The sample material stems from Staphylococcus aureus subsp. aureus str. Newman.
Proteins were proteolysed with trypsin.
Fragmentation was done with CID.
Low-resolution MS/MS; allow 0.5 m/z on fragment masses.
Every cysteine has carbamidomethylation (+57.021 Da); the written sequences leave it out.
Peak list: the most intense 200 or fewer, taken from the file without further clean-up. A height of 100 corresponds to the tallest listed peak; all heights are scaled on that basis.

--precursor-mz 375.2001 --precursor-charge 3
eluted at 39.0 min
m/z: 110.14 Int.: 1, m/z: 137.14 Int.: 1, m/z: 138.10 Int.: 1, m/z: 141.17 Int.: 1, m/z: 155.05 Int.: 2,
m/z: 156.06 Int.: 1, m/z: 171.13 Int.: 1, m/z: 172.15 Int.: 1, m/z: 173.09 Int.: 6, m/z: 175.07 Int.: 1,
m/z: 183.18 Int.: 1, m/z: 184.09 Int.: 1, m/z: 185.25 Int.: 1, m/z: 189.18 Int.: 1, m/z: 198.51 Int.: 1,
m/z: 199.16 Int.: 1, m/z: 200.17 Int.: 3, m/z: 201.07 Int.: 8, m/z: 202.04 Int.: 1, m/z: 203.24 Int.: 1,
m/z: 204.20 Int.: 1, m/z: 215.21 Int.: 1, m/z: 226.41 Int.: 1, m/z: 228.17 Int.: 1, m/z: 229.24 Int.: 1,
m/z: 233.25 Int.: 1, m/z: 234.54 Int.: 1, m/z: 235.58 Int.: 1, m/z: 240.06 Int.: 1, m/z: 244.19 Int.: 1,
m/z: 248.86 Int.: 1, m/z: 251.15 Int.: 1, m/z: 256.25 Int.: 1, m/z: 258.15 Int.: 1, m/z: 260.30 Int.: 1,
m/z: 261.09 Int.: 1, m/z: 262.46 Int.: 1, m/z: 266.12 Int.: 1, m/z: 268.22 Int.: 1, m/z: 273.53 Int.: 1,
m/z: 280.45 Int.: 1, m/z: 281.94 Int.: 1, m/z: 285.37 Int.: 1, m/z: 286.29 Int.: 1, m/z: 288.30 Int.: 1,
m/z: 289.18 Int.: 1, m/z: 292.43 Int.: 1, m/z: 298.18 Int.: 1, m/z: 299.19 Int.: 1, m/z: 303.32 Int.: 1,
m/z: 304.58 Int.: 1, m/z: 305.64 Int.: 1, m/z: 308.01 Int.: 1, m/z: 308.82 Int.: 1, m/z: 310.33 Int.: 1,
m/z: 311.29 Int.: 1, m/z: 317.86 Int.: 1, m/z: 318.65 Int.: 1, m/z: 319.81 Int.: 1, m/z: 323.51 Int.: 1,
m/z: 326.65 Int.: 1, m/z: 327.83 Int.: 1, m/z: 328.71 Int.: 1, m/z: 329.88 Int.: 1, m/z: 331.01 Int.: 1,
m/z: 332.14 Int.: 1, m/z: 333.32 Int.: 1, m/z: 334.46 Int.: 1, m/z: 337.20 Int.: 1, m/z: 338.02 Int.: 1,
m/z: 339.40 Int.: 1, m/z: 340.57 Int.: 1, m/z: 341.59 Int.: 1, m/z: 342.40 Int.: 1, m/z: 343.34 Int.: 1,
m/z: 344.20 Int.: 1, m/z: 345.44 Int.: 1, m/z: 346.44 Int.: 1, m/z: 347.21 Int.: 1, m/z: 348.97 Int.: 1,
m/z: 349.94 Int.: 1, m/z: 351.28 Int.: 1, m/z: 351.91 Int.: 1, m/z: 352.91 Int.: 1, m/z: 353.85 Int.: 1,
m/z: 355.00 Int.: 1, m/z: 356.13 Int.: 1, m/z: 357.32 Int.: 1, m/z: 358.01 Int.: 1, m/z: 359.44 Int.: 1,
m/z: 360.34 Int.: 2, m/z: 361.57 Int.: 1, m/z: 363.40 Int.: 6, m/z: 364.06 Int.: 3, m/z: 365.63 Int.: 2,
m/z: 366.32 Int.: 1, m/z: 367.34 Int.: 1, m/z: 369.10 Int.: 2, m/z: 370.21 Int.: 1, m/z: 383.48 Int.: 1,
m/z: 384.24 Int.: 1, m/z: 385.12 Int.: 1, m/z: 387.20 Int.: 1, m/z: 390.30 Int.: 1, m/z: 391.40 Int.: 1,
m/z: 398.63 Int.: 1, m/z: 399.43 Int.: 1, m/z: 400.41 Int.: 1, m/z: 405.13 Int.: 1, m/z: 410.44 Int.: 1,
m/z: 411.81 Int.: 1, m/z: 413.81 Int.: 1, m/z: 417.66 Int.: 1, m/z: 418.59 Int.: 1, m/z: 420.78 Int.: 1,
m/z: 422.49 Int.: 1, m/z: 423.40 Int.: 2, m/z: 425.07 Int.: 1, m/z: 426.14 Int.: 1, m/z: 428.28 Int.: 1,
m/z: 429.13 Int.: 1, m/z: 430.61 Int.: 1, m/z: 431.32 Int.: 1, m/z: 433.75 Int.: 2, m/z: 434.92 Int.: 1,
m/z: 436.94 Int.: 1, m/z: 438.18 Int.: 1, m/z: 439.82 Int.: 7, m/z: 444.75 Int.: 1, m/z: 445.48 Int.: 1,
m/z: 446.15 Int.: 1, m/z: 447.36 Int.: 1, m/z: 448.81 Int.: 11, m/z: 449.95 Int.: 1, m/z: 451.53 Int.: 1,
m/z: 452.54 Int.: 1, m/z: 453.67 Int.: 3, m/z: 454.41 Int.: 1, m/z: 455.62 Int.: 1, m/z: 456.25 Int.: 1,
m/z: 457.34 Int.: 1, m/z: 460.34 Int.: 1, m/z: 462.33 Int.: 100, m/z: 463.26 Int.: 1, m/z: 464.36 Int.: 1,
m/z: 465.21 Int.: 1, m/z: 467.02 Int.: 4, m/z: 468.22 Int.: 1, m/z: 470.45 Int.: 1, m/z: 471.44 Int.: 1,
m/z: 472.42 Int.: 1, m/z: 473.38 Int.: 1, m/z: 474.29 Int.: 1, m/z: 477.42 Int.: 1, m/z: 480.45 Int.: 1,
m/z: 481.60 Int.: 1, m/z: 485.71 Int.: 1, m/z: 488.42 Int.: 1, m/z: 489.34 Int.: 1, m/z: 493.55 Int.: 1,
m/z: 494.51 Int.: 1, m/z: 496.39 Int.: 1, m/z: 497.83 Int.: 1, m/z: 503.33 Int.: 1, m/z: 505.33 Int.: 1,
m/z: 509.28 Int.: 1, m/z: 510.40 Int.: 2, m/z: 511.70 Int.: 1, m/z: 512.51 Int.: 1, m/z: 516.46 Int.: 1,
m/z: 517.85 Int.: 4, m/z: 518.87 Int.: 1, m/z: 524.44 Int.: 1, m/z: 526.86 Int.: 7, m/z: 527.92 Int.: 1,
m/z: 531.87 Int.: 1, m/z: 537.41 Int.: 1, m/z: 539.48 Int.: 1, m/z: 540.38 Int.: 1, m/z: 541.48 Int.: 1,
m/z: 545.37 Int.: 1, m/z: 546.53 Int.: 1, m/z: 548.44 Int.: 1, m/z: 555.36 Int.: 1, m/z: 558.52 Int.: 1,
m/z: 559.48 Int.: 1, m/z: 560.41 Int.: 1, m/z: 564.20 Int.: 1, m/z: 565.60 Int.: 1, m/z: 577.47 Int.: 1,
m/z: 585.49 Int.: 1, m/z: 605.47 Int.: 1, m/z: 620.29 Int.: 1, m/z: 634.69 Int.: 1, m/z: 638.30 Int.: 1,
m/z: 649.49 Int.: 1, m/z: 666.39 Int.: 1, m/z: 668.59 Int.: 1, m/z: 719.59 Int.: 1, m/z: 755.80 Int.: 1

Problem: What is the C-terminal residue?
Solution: Arginine, written R.

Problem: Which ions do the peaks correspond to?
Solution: 462.33: y8(2+); 201.07: b2; 526.86: y9(2+); 173.09: a2; 517.85: y9-H2O(2+); 360.34: y6(2+)

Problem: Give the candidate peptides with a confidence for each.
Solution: AEGFNHVIAR(+10)
Probability: 0.99
Runners-up: none in contention